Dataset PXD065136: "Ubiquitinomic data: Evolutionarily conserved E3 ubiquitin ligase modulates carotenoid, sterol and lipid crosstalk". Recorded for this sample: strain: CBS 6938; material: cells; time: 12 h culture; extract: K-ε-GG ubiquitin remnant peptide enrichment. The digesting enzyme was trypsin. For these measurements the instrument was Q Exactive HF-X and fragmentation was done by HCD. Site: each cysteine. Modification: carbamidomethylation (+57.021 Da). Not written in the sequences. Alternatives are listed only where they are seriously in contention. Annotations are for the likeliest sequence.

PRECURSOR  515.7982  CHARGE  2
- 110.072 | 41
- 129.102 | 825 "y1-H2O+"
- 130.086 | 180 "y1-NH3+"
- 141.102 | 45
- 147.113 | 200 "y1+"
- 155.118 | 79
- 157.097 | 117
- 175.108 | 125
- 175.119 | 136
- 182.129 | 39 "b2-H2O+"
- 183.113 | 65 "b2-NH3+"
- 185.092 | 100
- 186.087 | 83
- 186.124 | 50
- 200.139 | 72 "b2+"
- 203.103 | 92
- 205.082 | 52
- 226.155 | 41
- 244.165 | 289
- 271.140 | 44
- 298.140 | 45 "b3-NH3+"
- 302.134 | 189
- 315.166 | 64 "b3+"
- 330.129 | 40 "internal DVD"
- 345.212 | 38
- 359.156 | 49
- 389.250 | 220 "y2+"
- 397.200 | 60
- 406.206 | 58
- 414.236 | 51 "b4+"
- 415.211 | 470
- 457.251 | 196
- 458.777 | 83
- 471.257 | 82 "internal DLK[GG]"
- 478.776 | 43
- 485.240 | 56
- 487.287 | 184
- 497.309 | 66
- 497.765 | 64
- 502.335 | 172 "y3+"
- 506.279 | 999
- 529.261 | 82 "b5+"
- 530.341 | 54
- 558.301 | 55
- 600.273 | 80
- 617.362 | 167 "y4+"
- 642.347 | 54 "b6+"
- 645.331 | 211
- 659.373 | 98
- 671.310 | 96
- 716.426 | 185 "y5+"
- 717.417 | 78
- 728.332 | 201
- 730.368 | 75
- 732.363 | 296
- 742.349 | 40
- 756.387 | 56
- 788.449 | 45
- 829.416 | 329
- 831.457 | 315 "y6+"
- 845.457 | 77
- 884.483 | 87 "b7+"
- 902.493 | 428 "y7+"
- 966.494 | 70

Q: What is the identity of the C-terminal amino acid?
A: K, that is, lysine.

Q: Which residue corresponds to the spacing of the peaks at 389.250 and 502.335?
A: They sit 113.085 apart, and that matches leucine or isoleucine (L/I) (residue mass 113.084).

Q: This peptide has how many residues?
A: Number of residues: 8.

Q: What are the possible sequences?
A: KADVDLK[GG]K, almost certain, 99%

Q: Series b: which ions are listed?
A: b2, b3, b4, b5, b6 and b7.

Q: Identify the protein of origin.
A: 40s ribosomal protein s18 (A0A0F7SU66), residues 108 to 115.

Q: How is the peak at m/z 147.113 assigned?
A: m/z: 147.113 | Ion: y1+ | Description: the last residue (K), charge 1+